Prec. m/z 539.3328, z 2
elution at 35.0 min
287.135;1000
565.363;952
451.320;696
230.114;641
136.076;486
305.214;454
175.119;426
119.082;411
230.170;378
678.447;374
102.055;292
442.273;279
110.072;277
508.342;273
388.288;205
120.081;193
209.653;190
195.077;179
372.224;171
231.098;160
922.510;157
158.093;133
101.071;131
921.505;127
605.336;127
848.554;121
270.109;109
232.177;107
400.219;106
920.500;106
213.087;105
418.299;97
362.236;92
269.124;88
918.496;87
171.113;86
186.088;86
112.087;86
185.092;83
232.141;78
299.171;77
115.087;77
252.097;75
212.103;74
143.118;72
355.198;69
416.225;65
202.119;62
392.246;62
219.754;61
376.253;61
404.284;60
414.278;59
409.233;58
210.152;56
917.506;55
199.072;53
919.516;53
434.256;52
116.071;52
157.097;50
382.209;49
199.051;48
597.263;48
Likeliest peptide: TQGLIGGK[TMTpro], probability 0.99
Formula: C41[13C]7H85N11[15N]2O14
Calculated mass: 1076.6514 Da
Error: -0.4 ppm
Share of listed intensity explained: 51%
Backbone bonds with an ion: 6 of 7
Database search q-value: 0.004
Observed mass: 1076.651 Da
Residues the ladder does not order: T1-Q2
Assigned peaks: 101.071: immonium Q | 143.118: internal-GL-CO | 158.093: internal-QG-CO | 171.113: internal-GL | 186.088: internal-QG | 202.119: a2 | 212.103: b2-H2O | 213.087: b2-NH3 | 230.114: b2 | 269.124: b3-H2O | 270.109: b3-NH3 | 287.135: b3 | 299.171: internal-QGL | 305.214: intact tag | 372.224: a4 | 382.209: b4-H2O | 400.219: b4 | 451.320: y1 | 508.342: y2 | 565.363: y3 | 678.447: y4 | 848.554: y6

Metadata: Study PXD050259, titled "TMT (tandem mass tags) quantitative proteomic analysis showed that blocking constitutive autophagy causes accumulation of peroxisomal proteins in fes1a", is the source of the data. Organism: Arabidopsis thaliana. Conditions of this sample: material: seedlings; medium: MS solid medium. Proteins were digested with trypsin. Mass spectrometer Q Exactive HF, fragmentation HCD.